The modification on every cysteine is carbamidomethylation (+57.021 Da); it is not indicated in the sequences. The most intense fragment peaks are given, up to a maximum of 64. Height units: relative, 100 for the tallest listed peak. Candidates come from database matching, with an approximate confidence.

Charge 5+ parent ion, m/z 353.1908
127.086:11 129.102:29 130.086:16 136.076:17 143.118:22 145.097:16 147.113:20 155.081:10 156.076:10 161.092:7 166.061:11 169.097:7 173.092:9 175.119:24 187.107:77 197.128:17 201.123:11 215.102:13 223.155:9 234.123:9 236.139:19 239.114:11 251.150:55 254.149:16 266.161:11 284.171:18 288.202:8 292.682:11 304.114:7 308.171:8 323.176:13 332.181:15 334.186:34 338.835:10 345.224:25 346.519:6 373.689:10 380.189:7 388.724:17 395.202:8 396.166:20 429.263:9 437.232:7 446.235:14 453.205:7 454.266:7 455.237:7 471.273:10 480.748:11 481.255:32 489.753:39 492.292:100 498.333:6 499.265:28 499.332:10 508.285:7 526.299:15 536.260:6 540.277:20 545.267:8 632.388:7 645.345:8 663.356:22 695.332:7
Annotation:
129.102,y1-H2O+
130.086,y1-NH3+
147.113,y1+
223.155,a2+
251.150,b2+
266.161,y2-H2O+
284.171,y2+
304.114,internal-TSD
323.176,y5-H2O++
332.181,y5++
334.186,b3-H2O+
380.189,internal-HLE
388.724,y6++
395.202,y3-H2O+
437.232,y7-H2O++
446.235,y7++
453.205,internal-SDIH
471.273,a4+
480.748,y8-H2O++
481.255,b4-H2O+
489.753,y8++
499.265,b4+
508.285,y4-H2O+
526.299,y4+
540.277,y9++
645.345,y5-H2O+
663.356,y5+
Proposed sequence: IHTFIATSDIHLEHK, probability 99%
Modifications: none; Formula: C80H124N22O23; Monoisotopic mass: 1760.9210 Da; Precursor mass error: -1.9 ppm; Explained intensity: 45%; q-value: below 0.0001

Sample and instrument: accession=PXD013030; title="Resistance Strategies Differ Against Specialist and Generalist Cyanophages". Conditions of this sample: organism: Synechococcus; treatment: cyanophage infection. The sample was digested using trypsin. Run on Q Exactive, fragmented with HCD.